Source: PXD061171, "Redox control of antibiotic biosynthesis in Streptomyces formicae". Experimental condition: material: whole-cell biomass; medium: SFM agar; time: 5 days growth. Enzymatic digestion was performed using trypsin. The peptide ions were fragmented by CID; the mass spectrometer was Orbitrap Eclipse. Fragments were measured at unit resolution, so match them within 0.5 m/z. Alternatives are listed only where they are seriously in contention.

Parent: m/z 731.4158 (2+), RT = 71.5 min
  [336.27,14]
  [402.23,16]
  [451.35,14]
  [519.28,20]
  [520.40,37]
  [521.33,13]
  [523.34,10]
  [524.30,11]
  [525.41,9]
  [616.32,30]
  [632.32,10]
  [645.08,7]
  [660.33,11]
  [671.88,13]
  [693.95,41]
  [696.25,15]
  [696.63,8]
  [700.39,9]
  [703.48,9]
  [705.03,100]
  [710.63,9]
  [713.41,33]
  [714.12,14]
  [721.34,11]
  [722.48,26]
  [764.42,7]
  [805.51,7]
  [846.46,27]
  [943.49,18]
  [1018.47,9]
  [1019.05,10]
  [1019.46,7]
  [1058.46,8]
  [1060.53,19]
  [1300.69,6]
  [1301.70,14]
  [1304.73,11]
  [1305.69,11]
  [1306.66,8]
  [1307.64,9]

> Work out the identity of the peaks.
y3 (402.23); b2 (519.28); y5 (616.32); b3 (632.32); a4 (703.48); b4-H2O (713.41); p-H2O++ (722.48); b5 (846.46); y8 (943.49); y9 (1058.46); b7 (1060.53)

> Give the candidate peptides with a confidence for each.
[TMTpro]-VDLVDVDQVR, almost certain

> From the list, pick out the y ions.
y3, y5, y8 and y9.

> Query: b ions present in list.
b2, b3, b5 and b7.

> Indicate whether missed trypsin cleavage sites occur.
Zero.